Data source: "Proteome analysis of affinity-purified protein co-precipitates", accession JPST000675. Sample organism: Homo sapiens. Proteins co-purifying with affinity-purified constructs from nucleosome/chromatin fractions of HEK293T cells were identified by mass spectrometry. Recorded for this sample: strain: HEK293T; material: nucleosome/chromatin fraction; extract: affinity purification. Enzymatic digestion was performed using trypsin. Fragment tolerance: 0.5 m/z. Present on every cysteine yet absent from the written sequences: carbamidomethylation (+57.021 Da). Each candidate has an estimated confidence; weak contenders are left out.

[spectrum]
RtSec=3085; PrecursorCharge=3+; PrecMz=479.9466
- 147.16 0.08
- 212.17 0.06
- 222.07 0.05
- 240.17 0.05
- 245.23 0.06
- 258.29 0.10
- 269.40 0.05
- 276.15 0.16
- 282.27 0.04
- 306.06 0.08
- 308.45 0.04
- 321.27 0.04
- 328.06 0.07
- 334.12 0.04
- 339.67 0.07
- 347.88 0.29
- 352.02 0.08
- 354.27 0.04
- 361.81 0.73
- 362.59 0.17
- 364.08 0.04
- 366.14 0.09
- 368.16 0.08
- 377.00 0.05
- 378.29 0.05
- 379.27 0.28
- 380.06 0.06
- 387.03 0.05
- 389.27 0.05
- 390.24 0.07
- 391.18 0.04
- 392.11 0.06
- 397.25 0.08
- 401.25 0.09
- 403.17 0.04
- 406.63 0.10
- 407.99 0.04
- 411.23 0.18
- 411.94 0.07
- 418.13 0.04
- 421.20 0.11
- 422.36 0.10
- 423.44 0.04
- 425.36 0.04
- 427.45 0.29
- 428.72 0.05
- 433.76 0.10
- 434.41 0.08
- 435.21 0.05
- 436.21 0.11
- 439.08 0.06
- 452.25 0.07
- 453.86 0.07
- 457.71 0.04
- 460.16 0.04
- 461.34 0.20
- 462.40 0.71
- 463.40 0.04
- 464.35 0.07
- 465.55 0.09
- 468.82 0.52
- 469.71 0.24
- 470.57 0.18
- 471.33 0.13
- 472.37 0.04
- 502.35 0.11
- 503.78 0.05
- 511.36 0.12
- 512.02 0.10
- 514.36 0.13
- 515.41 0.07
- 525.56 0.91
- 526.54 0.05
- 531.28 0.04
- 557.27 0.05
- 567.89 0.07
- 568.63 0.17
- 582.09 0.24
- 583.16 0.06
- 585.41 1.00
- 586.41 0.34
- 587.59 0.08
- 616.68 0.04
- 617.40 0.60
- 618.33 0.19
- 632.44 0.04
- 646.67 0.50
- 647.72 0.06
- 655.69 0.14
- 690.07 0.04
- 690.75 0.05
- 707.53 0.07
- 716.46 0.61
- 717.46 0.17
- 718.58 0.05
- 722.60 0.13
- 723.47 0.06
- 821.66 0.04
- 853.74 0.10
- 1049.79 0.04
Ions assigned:
- y(1)+, 147.16
- y(2)+, 276.15
- b(6)++, 361.81
- y(3)+, 389.27
- b(3)+, 401.25
- b(7)++, 411.23
- y(7)++, 427.45
- b(8)++, 468.82
- y(4)+, 502.35
- b(4)+, 514.36
- b(9)++, 525.56
- b(10)++, 582.09
- b(5)+, 585.41
- b(5)+ isotope, 586.41
- y(5)+, 617.40
- y(5)+ isotope, 618.33
- b(11)++, 646.67
- y(6)+, 716.46
- y(6)+ isotope, 717.46
- b(7)+, 821.66
Peptide: RMLLAHVDLIEK, secure
Calculated mass: 1436.8174 Da; Intensity explained: 50%; Backbone bonds with an ion: 9 of 11; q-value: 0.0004; Observed mass: 1436.818 Da; Order not fixed by the main ion series: R1-L3